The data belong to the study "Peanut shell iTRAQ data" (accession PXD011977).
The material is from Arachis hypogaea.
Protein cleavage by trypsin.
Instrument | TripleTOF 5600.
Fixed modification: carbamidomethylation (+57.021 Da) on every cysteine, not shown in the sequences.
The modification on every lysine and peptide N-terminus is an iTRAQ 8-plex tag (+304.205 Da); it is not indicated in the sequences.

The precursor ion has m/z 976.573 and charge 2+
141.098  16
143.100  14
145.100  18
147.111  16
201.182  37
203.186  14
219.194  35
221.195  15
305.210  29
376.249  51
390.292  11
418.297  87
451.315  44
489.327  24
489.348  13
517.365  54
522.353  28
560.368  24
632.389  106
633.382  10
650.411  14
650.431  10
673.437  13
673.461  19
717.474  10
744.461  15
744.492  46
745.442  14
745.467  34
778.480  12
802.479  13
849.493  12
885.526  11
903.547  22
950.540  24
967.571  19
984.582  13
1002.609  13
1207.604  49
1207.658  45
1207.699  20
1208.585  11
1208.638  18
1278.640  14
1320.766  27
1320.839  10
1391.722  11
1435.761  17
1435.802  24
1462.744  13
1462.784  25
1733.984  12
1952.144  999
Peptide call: LVDIGTVTAQQAK
Posterior probability: 99%
Mods: only the fixed ones
Formula: C72[13C]14H150N22[15N]2O26
Monoisotopic mass: 1951.1563 Da
Bond coverage: 11 of 12
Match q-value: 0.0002
Order taken from the database: G5-T6
Peak annotations:
| m/z | ion |
|---|---|
| 451.315 | y_1 |
| 522.353 | y_2 |
| 650.411 | y_3 |
| 778.480 | y_4 |
| 849.493 | y_5 |
| 950.540 | y_6 |
| 1207.699 | y_9 |
| 1320.766 | y_10 |
| 1435.802 | y_11 |
| 418.297 | b_1 |
| 517.365 | b_2 |
| 632.389 | b_3 |
| 745.467 | b_4 |
| 903.547 | b_6 |
| 1002.609 | b_7 |
| 633.382 | y_3-NH3 |
| 885.526 | b_6-H2O |
| 717.474 | a_4 |
| 967.571 | precursor-H2O++ |
| 1952.144 | precursor |
| 305.210 | whole tag |